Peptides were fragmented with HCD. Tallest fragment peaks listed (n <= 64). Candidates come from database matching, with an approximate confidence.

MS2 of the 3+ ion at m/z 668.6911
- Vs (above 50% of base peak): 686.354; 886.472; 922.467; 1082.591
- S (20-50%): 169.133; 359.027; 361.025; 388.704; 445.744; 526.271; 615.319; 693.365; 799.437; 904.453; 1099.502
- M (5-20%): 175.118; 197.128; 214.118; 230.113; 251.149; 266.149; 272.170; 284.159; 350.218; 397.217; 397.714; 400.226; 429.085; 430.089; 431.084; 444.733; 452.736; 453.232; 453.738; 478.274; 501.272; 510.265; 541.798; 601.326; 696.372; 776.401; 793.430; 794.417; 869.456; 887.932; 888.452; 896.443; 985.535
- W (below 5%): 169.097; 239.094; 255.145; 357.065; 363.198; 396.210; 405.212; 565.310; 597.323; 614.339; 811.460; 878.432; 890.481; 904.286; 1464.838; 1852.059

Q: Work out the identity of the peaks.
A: {"169.133": "int. PV-CO", "175.118": "y1", "197.128": "int. PV", "230.113": "int. QT", "251.149": "b2", "255.145": "y2-NH3", "266.149": "int. PVS-H2O", "272.170": "y2", "284.159": "int. PVS", "350.218": "b3", "388.704": "b7-H2O++", "397.714": "b7++", "400.226": "y3", "452.736": "b8-H2O++", "478.274": "b4", "501.272": "y4", "510.265": "b9++", "541.798": "y10++", "565.310": "b5", "615.319": "y5", "686.354": "y6", "693.365": "b6", "776.401": "b7-H2O", "794.417": "b7", "799.437": "y7", "886.472": "y8", "904.453": "b8-H2O", "922.467": "b8", "985.535": "y9", "1082.591": "y10"}

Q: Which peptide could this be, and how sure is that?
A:
#1 LHVQSQTQPVSLANTQPR: 99%

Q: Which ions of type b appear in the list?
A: b2, b3, b4, b5, b6, b7, b8 and b9.

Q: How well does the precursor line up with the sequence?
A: Calculated m/z 668.6922 implies an error of -1.7 ppm.

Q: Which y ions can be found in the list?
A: y1, y2, y3, y4, y5, y6, y7, y8, y9 and y10.

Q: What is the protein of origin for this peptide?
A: Zyxin (ZYX, Q15942), residues 236 to 253.